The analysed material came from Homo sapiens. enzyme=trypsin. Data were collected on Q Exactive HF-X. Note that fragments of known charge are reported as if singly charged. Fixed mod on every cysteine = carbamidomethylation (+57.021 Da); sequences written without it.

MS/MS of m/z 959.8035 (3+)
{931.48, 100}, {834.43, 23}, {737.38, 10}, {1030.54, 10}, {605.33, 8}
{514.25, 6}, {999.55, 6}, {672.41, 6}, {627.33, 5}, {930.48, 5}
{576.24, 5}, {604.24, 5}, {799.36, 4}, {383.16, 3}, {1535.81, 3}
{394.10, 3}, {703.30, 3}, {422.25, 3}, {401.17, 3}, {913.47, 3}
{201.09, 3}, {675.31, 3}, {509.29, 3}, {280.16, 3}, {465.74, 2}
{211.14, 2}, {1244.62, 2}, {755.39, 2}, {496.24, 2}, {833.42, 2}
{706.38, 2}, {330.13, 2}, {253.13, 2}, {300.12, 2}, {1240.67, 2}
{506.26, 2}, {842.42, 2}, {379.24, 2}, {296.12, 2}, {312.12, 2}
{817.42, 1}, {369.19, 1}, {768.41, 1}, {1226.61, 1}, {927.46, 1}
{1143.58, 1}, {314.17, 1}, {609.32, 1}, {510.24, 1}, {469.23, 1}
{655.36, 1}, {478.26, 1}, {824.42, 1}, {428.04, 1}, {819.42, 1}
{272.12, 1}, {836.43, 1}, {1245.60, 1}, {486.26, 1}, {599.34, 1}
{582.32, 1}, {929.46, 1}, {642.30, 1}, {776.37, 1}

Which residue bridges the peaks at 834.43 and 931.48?
Here the gap is 97.05, a match for proline (P) with its residue mass of 97.05.

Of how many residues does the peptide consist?
A total of 27 residues.

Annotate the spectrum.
{"y4": 422.25, "y5": 509.29, "y7": 737.38, "y7 2+": 369.19, "y8": 834.43, "y9": 931.48, "y10": 1030.54, "y12": 1240.67, "b2": 201.09, "b3": 330.13, "b4": 401.17, "b5": 514.25, "b6": 627.33, "b7": 755.39, "b8": 842.42, "b11": 1143.58, "b12": 1244.62, "y8-NH3": 817.42, "y9-H2O": 913.47, "y13-H3PO4 2+": 655.36, "y15-H3PO4": 1535.81, "y15-H3PO4 2+": 768.41, "b3-H2O": 312.12, "b4-H2O": 383.16, "b5-H2O": 496.24, "b6-H2O": 609.32, "b8-H2O": 824.42, "b12-H2O": 1226.61, "a5": 486.26, "a6": 599.34, "internal PI": 211.14, "internal AEA": 272.12, "internal EAL": 314.17, "internal PES(+79.97)": 394.10, "internal PPPMS": 510.24, "internal PES(+79.97)PI": 604.24, "internal PES(+79.97)PIV": 703.30}

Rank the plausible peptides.
EAEALLQSMGLTPES(+79.97)PIVPPPMSPSSK(+4.03) (99%)

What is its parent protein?
Isoform 2B of Cytoplasmic dynein 1 intermediate chain 2 (DYNC1I2, Q13409-2), residues 59 to 85.